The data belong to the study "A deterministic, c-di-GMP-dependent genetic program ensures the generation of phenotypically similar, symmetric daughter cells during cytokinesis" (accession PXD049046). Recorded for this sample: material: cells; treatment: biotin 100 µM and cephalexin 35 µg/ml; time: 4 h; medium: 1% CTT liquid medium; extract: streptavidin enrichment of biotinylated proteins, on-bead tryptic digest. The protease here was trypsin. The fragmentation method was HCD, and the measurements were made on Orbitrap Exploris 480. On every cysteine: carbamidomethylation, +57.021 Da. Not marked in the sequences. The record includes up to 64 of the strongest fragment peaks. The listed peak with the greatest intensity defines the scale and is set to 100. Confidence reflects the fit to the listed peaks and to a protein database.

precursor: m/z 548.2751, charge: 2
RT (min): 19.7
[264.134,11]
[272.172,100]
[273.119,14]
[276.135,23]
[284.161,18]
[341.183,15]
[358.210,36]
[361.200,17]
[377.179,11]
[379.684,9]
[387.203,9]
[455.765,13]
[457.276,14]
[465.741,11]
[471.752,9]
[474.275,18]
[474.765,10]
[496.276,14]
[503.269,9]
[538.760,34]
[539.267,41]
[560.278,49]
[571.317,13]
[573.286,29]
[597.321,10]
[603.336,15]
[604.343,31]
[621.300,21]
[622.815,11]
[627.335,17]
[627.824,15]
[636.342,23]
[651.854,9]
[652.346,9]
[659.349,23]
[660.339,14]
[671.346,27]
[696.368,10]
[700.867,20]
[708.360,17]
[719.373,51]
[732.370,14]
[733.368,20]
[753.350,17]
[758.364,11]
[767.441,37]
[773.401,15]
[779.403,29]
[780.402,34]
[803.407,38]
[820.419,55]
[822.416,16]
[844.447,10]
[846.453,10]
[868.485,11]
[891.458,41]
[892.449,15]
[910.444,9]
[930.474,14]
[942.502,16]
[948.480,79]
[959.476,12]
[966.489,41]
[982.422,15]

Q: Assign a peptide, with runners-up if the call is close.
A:
1. FGATDFVNPK [99%]

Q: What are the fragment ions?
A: 276.135 b3, 341.183 y3-NH3, 358.210 y3, 377.179 b4, 457.276 y4, 465.741 y9-H2O²⁺, 539.267 parent-H2O²⁺, 604.343 y5, 719.373 y6, 820.419 y7, 891.458 y8, 930.474 y9-H2O, 948.480 y9

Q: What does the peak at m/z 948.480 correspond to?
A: It is y9 at m/z 948.480: the last 9 residues (GATDFVNPK), charge 1+.